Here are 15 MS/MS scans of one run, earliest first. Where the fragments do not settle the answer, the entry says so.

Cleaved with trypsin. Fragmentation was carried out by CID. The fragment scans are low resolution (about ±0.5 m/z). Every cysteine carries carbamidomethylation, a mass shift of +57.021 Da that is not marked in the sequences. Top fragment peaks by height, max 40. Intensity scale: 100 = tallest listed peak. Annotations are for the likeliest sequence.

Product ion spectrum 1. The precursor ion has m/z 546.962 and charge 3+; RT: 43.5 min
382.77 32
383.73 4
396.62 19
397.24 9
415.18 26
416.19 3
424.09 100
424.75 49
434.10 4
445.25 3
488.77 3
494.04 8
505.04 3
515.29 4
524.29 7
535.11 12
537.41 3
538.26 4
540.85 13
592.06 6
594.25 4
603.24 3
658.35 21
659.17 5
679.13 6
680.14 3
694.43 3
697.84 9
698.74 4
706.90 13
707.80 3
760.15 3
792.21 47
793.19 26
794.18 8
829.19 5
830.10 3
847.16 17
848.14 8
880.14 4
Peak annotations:
m/z 434.10: y4
m/z 505.04: y5
m/z 592.06: y6
m/z 847.16: y9
m/z 424.09: y9(2+)
m/z 706.90: y14(2+)
m/z 679.13: b6
m/z 792.21: b7
m/z 396.62: b7(2+)
m/z 445.25: b8(2+)
m/z 488.77: b9(2+)
m/z 603.24: b12(2+)
m/z 829.19: y9-18
m/z 415.18: y9-18(2+)
m/z 697.84: y14-18(2+)
m/z 540.85: parent-18(3+)
m/z 680.14: b6 iso1
m/z 793.19: b7 iso1
m/z 830.10: y9-18 iso1
m/z 848.14: y9 iso1
Best candidate: LLDSHLIPSASAAESK
Certainty: confident, 99%
Theoretical neutral mass: 1637.8625 Da
Backbone bonds with an ion: 8 of 15

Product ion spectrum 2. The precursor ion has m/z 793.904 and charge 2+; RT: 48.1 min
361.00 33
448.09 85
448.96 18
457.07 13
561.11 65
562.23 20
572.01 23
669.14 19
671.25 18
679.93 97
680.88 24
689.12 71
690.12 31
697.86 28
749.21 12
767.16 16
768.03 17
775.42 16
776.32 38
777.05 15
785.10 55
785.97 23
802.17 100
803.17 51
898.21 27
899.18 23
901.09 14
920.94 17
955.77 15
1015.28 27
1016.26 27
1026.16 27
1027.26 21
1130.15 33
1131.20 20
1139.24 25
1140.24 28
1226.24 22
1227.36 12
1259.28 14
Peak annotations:
m/z 361.00: y3
m/z 448.09: y4
m/z 561.11: y5
m/z 1015.28: y10
m/z 1130.15: y11
m/z 1259.28: y12
m/z 679.93: y13(2+)
m/z 457.07: b4
m/z 572.01: b5
m/z 1026.16: b10
m/z 1139.24: b11
m/z 1226.24: b12
m/z 448.96: y4 iso1
m/z 562.23: y5 iso1
m/z 1027.26: b10 iso1
m/z 1131.20: y11 iso1
m/z 1227.36: b12 iso1
Best candidate: VEVEDGNVLAISGER
Certainty: confident, 99%
Theoretical neutral mass: 1585.7948 Da
Backbone bonds with an ion: 7 of 14

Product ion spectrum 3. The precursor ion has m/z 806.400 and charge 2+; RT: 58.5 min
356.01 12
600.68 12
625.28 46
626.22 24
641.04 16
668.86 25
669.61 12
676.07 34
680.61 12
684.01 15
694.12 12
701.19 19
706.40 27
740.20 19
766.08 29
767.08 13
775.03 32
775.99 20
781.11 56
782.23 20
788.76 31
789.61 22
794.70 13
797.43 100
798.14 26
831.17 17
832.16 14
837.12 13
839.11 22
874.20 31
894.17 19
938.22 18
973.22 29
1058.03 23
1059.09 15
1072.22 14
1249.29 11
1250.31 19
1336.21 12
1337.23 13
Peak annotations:
m/z 694.12: y6
m/z 781.11: y7
m/z 894.17: y8
m/z 1249.29: y11
m/z 625.28: y11(2+)
m/z 1336.21: y12
m/z 668.86: y12(2+)
m/z 831.17: b7
m/z 676.07: y6-18
m/z 701.19: b6-17
m/z 797.43: parent-18(2+)
m/z 782.23: y7 iso1
Best candidate: QFSPEEISSM[+15.9949]VLTK
Certainty: fairly confident, 90%
Theoretical neutral mass: 1610.7862 Da
Backbone bonds with an ion: 5 of 13

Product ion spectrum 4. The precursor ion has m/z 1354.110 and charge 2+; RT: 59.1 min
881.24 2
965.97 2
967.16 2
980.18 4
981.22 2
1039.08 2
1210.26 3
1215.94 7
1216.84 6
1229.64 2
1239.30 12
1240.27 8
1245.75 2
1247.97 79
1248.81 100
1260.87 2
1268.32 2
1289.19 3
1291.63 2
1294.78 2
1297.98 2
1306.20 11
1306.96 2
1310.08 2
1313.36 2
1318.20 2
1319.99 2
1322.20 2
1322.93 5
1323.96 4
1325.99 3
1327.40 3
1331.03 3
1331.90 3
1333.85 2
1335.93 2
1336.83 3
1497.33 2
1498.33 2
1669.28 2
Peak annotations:
m/z 1247.97: y25(2+)
m/z 1239.30: y25-18(2+)
Best candidate: VIPGFM[+15.9949]CQGGDFTAGNGTGGESIYGAK
Certainty: tentative, 60%

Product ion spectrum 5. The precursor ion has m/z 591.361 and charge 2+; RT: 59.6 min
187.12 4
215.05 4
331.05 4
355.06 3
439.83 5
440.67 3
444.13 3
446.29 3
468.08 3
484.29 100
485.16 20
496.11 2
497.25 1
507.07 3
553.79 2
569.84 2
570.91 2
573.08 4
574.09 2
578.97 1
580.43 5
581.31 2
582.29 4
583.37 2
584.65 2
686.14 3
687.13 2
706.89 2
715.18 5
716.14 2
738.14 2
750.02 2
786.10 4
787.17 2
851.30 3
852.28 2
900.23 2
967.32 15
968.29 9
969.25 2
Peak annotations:
m/z 331.05: y3
m/z 444.13: y4
m/z 573.08: y5
m/z 686.14: y6
m/z 967.32: y9
m/z 484.29: y9(2+)
m/z 215.05: b2
m/z 496.11: b5
m/z 738.14: b7
m/z 851.30: b8
m/z 187.12: a2
m/z 355.06: a4
m/z 468.08: a5
m/z 582.29: parent-18(2+)
m/z 574.09: y5 iso1
m/z 968.29: y9 iso1
Best candidate: TIPAILEIPSK
Certainty: fairly confident, 95%
Theoretical neutral mass: 1180.7067 Da
Backbone bonds with an ion: 5 of 10

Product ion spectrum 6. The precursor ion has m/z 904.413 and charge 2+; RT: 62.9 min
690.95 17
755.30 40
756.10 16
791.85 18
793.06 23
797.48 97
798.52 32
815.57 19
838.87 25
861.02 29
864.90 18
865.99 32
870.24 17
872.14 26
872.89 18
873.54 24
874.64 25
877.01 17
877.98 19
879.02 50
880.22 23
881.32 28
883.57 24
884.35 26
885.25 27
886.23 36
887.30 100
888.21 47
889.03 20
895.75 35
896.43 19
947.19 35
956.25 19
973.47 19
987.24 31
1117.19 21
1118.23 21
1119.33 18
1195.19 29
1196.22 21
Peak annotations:
m/z 947.19: y8
m/z 1117.19: y10
m/z 690.95: b6
m/z 861.02: b8
Best candidate: DDM[+15.9949]DVVAVNDPFIDAR
Certainty: tentative, 60%

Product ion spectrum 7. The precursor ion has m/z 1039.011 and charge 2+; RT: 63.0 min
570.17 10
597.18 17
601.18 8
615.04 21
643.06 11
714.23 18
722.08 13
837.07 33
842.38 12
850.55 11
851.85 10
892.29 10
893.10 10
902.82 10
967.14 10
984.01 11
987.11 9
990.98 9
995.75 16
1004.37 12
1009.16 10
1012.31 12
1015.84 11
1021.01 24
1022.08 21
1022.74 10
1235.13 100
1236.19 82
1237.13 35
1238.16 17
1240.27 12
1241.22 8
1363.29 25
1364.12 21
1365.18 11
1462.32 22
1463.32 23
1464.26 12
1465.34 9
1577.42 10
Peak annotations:
m/z 722.08: y6
m/z 837.07: y7
m/z 1235.13: y10
m/z 1363.29: y11
m/z 1462.32: y12
m/z 1577.42: y13
m/z 615.04: b6
m/z 714.23: b7
m/z 842.38: b8
m/z 1240.27: b11
m/z 597.18: b6-18
m/z 1236.19: y10 iso1
m/z 1241.22: b11 iso1
m/z 1364.12: y11 iso1
m/z 1463.32: y12 iso1
Best candidate: SSVLLDVKPWDDETDMVK
Certainty: confident, 99%
Theoretical neutral mass: 2076.0085 Da
Backbone bonds with an ion: 6 of 17

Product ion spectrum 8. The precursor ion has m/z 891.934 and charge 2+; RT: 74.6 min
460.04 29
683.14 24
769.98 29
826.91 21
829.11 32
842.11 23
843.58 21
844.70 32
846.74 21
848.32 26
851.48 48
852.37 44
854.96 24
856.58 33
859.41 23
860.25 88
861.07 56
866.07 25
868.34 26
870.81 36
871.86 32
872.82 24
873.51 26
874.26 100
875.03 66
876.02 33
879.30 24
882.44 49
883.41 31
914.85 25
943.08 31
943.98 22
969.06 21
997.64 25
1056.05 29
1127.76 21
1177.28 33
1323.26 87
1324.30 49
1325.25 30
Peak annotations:
m/z 683.14: y6
m/z 943.08: y8
m/z 1056.05: y9
m/z 1323.26: y12
m/z 460.04: b4
m/z 882.44: parent-18(2+)
m/z 943.98: y8 iso1
m/z 1324.30: y12 iso1
Best candidate: MNLTPVALMEGTCFAK
Certainty: fairly confident, 90%
Theoretical neutral mass: 1781.8514 Da
Backbone bonds with an ion: 4 of 15

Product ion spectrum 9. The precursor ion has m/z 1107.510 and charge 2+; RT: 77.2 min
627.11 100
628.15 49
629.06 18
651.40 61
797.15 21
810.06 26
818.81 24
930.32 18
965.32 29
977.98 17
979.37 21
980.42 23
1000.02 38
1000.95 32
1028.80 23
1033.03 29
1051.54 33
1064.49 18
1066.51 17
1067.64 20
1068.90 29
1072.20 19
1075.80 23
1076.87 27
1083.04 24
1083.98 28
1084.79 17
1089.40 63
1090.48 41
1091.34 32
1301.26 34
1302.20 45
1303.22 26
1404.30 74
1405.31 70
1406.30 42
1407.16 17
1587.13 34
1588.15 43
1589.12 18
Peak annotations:
m/z 627.11: y6
m/z 797.15: y8
m/z 1089.40: y10
m/z 1404.30: y13
m/z 810.06: b7
m/z 977.98: b9
m/z 628.15: y6 iso1
m/z 1090.48: y10 iso1
m/z 1405.31: y13 iso1
Best candidate: FDSGCGWPAFYEGLPGAINR
Certainty: fairly confident, 90%
Theoretical neutral mass: 2213.0000 Da
Backbone bonds with an ion: 5 of 19

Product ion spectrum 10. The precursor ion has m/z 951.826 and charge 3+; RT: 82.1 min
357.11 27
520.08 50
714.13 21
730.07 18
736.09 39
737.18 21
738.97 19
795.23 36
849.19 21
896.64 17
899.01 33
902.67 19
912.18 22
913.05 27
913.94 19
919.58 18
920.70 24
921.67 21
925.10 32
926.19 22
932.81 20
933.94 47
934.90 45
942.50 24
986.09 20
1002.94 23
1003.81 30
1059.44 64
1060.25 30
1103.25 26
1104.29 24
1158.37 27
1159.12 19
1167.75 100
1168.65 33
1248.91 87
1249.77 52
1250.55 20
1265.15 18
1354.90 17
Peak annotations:
m/z 520.08: y4
m/z 736.09: y6
m/z 849.19: y7
m/z 986.09: b9
m/z 795.23: b14(2+)
m/z 1002.94: b18(2+)
m/z 1059.44: b19(2+)
m/z 1103.25: b20(2+)
m/z 1167.75: b21(2+)
m/z 1158.37: b21-18(2+)
m/z 357.11: y3 or b3
m/z 738.97: y13(2+) or b13(2+)
m/z 1248.91: y22(2+) or b22(2+)
m/z 737.18: y6 iso1
Best candidate: DKLIDQSGEPFFVLNSDVISEYPLK
Certainty: fairly confident, 90%
Theoretical neutral mass: 2852.4484 Da
Backbone bonds with an ion: 6 of 24

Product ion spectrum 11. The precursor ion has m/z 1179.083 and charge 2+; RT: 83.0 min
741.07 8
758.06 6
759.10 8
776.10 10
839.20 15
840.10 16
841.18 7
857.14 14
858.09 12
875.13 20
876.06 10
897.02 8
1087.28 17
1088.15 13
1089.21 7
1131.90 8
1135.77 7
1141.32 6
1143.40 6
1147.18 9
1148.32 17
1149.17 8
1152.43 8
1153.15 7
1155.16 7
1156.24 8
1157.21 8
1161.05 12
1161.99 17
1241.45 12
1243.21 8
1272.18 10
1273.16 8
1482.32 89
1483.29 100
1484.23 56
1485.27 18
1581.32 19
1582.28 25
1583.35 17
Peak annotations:
m/z 897.02: y8
m/z 1482.32: y13
m/z 1581.32: y14
m/z 776.10: b7
m/z 875.13: b8
m/z 758.06: b7-18
m/z 759.10: b7-17
m/z 857.14: b8-18
m/z 876.06: b8 iso1
m/z 1483.29: y13 iso1
Best candidate: SSTSWNIVPSSWQFGQTFIGK
Certainty: tentative, 60%

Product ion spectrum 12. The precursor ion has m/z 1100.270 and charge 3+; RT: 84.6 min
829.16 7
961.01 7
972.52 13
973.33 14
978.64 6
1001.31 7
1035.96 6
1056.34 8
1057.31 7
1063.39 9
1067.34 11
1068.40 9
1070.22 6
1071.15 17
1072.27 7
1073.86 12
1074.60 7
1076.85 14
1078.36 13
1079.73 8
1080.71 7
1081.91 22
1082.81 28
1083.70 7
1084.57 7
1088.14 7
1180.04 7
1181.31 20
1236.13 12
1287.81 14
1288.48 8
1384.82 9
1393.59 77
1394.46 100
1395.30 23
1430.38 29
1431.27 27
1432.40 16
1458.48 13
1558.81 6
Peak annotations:
m/z 1558.81: y14
m/z 1287.81: y25(2+)
m/z 1393.59: y27(2+)
m/z 1236.13: b24(2+)
m/z 972.52: y19(2+) or y28(3+)
m/z 1384.82: y27-18(2+) or a14
Best candidate: ELAAKPDVDGFLVGGASLKPEFIDIINAATVK
Certainty: fairly confident, 90%
Theoretical neutral mass: 3297.7860 Da
Backbone bonds with an ion: 4 of 31

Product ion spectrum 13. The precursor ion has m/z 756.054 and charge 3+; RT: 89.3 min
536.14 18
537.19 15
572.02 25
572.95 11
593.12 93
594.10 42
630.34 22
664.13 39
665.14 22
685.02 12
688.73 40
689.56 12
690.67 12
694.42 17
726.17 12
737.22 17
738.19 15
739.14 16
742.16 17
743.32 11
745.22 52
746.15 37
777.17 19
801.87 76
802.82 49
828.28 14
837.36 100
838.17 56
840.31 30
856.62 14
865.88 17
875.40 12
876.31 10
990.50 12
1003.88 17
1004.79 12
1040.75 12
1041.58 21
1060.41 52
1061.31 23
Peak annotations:
m/z 536.14: y4
m/z 593.12: y5
m/z 664.13: y6
m/z 777.17: y7
m/z 688.73: b14(2+)
m/z 745.22: b15(2+)
m/z 801.87: b16(2+)
m/z 837.36: b17(2+)
m/z 865.88: b18(2+)
m/z 1003.88: b20(2+)
m/z 1060.41: b21(2+)
m/z 685.02: b7-18
m/z 630.34: b13-18(2+)
m/z 594.10: y5 iso1
m/z 665.14: y6 iso1
Best candidate: SQDSEVGDGTTTVVLLAGEFLK
Certainty: tentative, 60%

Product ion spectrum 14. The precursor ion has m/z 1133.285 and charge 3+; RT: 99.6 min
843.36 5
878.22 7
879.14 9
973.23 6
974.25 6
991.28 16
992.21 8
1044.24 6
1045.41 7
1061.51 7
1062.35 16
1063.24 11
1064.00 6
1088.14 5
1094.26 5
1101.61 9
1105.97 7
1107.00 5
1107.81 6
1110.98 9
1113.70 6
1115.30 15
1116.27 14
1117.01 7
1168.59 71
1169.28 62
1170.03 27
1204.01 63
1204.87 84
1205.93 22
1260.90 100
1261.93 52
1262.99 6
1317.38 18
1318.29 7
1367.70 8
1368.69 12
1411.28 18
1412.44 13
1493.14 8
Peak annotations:
m/z 1168.59: y22(2+)
m/z 1204.01: y23(2+)
m/z 1260.90: y24(2+)
m/z 1317.38: y25(2+)
m/z 1367.70: y26(2+)
m/z 1411.28: y27(2+)
m/z 1493.14: y28(2+)
m/z 1062.35: b10
m/z 1170.03: b23(2+)
m/z 843.36: y7-18
m/z 1063.24: b10 iso1
Best candidate: VVSQYSTLLAPLAVDAVLSVVDPAKPDM[+15.9949]VDLR
Certainty: fairly confident, 90%
Theoretical neutral mass: 3396.8214 Da
Backbone bonds with an ion: 8 of 31

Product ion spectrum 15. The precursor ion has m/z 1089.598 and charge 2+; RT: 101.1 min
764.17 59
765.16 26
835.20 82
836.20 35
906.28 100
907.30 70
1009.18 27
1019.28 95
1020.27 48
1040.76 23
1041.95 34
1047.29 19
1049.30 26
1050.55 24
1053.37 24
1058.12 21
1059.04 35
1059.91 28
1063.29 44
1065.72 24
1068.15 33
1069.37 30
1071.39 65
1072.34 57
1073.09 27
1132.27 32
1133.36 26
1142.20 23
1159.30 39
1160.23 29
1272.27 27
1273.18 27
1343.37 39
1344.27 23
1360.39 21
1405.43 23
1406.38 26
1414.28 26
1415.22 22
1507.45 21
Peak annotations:
m/z 764.17: y6
m/z 835.20: y7
m/z 906.28: y8
m/z 1019.28: y9
m/z 1132.27: y10
m/z 1360.39: y12
m/z 1507.45: y13
m/z 1159.30: b10
m/z 1272.27: b11
m/z 1343.37: b12
m/z 765.16: y6 iso1
m/z 836.20: y7 iso1
m/z 907.30: y8 iso1
m/z 1020.27: y9 iso1
m/z 1133.36: y10 iso1
m/z 1160.23: b10 iso1
m/z 1344.27: b12 iso1
Best candidate: VDQNTLFDLILAANYLNIK
Certainty: fairly confident, 90%
Theoretical neutral mass: 2177.1732 Da
Backbone bonds with an ion: 7 of 18